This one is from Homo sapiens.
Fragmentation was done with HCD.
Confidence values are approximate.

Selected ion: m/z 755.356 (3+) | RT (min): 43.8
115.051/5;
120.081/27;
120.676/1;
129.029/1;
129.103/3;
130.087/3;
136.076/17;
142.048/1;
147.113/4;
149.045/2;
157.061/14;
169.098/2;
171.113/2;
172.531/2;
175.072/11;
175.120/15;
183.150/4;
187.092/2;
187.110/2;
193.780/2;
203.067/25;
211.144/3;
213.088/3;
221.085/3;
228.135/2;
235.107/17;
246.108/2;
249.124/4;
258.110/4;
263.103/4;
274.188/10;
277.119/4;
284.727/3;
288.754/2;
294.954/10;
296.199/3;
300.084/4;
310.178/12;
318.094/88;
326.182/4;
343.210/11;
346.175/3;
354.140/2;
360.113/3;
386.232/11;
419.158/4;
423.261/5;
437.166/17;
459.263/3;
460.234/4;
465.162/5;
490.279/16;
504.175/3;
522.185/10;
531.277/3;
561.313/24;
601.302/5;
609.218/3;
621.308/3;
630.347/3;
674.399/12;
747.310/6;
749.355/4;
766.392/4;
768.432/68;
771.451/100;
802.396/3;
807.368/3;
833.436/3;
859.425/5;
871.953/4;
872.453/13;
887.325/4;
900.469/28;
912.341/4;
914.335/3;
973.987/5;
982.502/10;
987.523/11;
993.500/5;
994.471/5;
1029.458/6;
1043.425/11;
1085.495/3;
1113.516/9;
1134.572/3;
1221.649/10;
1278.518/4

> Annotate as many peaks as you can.
175.120 (y1) | 343.210 (y3) | 490.279 (y4) | 561.313 (y5) | 674.399 (y6) | 771.451 (y7) | 386.232 (y7²⁺) | 987.523 (y9) | 1221.649 (y11) | 871.953 (y15²⁺) | 973.987 (y17²⁺) | 203.067 (b2) | 318.094 (b3) | 465.162 (b4) | 522.185 (b5) | 609.218 (b6) | 887.325 (b8) | 1043.425 (b9) | 747.310 (b13²⁺) | 326.182 (y3-NH3) | 300.084 (b3-H2O) | 504.175 (b5-H2O) | 175.072 (a2) | 437.166 (a4) | 749.355 (precursor-H2O³⁺) | 169.098 (int(PA)) | 183.150 (int(PL-CO)) | 211.144 (int(PL)) | 235.107 (int(SF)) | 263.103 (int(DF)) | 354.140 (int(HSE)) | 120.081 (F immonium)

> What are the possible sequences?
{"SDDFGSFMRPHSEPLAFPAR": "99%"}

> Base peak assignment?
m/z 771.451 = y7; the last 7 residues (PLAFPAR), charge 1+.